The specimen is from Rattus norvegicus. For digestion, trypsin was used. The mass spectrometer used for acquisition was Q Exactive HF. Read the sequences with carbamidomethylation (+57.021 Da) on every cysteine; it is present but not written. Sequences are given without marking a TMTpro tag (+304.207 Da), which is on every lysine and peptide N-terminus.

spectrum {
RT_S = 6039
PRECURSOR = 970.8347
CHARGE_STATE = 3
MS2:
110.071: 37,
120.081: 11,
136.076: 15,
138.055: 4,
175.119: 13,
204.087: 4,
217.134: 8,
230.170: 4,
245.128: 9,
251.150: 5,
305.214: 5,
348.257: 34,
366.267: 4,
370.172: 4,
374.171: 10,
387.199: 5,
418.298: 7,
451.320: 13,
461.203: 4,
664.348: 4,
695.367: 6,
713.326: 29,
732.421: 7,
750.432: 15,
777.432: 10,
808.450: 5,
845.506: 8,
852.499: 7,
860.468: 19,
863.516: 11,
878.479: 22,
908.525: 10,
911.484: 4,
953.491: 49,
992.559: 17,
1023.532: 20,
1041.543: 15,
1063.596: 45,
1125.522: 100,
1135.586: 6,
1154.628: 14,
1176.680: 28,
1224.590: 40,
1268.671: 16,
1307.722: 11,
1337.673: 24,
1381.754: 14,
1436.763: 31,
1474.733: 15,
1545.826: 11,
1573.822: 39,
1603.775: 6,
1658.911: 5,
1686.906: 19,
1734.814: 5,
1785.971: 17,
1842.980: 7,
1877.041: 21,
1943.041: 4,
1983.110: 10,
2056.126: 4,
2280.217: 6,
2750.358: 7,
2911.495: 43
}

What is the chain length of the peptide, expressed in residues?
The peptide has 23 residues.

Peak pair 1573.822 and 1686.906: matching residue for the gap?
The gap comes to 113.084. The residue that fits is leucine or isoleucine (L/I), residue mass 113.084.

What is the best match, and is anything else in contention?
#1 LTSGSLEALMEHLVPTVDYYPDR | confident, 99%

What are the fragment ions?
110.07: imm. H
136.08: imm. Y
175.12: y(1)
251.15: int HL
305.21: intact tag
370.17: y(3)-NH3
387.20: y(3)
418.30: b(1)
713.33: y(5)
732.42: b(5)-H2O
750.43: b(5)
845.51: b(6)-H2O
863.52: b(6)
992.56: b(7)
1063.60: b(8)
1125.52: y(9)
1176.68: b(9)
1224.59: y(10)
1307.72: b(10)
1337.67: y(11)
1436.76: b(11)
1474.73: y(12)
1545.83: a(12)
1573.82: b(12)
1603.78: y(13)
1658.91: a(13)
1686.91: b(13)
1734.81: y(14)
1785.97: b(14)

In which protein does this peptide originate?
RasGEF domain family, member 1A (Rasgef1a, A0ABK0LHK1), residues 128 to 150 (shared; other genes: 1).

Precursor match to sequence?
By calculation the m/z is 970.8341, which means an error of +0.6 ppm.